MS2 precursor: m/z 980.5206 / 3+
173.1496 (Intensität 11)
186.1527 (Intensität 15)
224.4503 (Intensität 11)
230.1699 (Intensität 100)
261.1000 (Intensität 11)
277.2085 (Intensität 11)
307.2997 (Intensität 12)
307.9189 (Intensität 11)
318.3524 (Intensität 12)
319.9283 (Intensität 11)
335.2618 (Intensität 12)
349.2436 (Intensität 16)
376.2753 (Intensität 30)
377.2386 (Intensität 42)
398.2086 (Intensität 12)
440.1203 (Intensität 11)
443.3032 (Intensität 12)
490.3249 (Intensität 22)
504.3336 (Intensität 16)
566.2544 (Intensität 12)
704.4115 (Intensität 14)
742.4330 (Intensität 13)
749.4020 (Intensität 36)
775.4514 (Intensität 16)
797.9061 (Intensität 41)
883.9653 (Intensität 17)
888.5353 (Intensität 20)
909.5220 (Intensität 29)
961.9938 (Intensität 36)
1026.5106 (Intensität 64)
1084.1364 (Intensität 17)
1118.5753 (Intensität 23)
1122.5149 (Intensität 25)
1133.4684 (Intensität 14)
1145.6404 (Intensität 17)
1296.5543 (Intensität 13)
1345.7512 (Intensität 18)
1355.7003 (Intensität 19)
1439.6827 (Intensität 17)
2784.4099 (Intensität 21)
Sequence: [TMT6plex]-FLGSDEEDK[TMT6plex]DSLQELAAEQK[TMT6plex]
Posterior probability: 99%
Calculated monoisotopic mass: 2938.5380 Da | Error: +0.7 ppm | Share of listed intensity explained: 66% | Backbone bonds with an ion: 12 of 19 | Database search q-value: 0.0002 | Protein match: Nucleoporin 88 (NUP88, A0A8C0PN84) | Organism: Canis lupus | Precursor neutral mass: 2938.540 Da | Order taken from the database: G3-D5, E6-D8, K9-D10, S11-L12, A17-E18
Assigned peaks:
ion	m/z
intact tag	230.17
b14^2+	1026.51
b1	377.24
b10^2+	797.91
b5	749.40
b13^2+	961.99
y1	376.28
y12^2+	909.52
b8	1122.51
b16^2+	1118.58
b2	490.32
y6	888.54
y10	1345.75
y8	1145.64
y2	504.33
y5	775.45
a1	349.24
y4	704.41

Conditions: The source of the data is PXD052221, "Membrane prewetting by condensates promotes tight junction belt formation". Organism: Canis lupus familiaris. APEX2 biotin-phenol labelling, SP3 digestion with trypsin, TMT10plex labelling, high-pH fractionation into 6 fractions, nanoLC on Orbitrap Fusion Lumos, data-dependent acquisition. Recorded for this sample: strain: MDCK-II. Enzyme used for proteolysis: trypsin. Which instrument? Orbitrap Fusion Lumos.